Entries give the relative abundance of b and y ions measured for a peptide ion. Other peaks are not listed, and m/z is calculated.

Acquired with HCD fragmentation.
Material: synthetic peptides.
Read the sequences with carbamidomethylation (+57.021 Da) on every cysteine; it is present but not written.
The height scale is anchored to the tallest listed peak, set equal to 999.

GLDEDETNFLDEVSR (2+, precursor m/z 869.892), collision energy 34
171.1128 428 b2
175.1190 267 y1
262.1510 439 y2
286.1397 486 b3
361.2194 318 y3
415.1823 66 b4
490.2620 683 y4
605.2889 585 y5
605.2910 585 y10++
718.3730 724 y6
865.4414 704 y7
979.4843 635 y8
1080.5320 999 y9
1209.5746 461 y10
1324.6016 599 y11
1453.6442 125 y12
1568.6711 144 y13

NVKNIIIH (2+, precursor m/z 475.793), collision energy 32
156.0768 999 y1
269.1608 190 y2
456.2565 110 b4
569.3406 280 b5
682.4246 460 b6
795.5087 410 b7

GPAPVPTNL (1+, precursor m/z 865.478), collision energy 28
155.0815 10 b2
226.1186 40 b3
246.1448 70 y2
323.1714 60 b4
347.1925 30 y3
422.2398 280 b5
444.2453 999 y4
519.2925 20 b6
543.3137 10 y5
620.3402 40 b7
640.3665 330 y6
711.4036 30 y7
734.3832 30 b8

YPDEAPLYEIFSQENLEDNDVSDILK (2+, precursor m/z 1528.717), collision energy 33
147.1128 244 y1
260.1969 278 y2
373.2809 388 y3
376.1503 271 b3
505.1929 569 b4
575.3399 584 y5
576.2300 999 b5
674.4083 510 y6
786.3668 342 b7
789.4352 324 y7
903.4782 679 y8
1018.5051 469 y9
1078.4728 245 b9
1147.5477 345 y10
1191.5569 351 b10
1718.8079 247 y15

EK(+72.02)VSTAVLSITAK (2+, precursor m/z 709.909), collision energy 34
147.1128 147 y1
218.1499 124 y2
319.1976 329 y3
330.1660 777 b2
429.2344 185 b3
432.2816 126 y4
519.3137 369 y5
632.3978 364 y6
731.4662 280 y7
802.5033 301 y8
903.5510 328 y9
990.5830 999 y10
1089.6514 639 y11

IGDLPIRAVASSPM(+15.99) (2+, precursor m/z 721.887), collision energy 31
166.0532 90 y1
263.1060 999 y2
286.1397 160 b3
350.1380 120 y3
399.2238 20 b4
508.2072 20 y5
765.4617 10 b7
834.4138 10 y8
836.4988 10 b8
935.5673 70 b9
1006.6044 140 b10
1044.5507 100 y10
1093.6365 80 b11
1180.6685 340 b12

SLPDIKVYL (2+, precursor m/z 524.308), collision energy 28
132.1019 30 y1
201.1234 90 b2
295.1652 30 y2
424.2498 999 y7++
522.3286 20 y4
635.4127 50 y5
750.4396 50 y6
847.4924 220 y7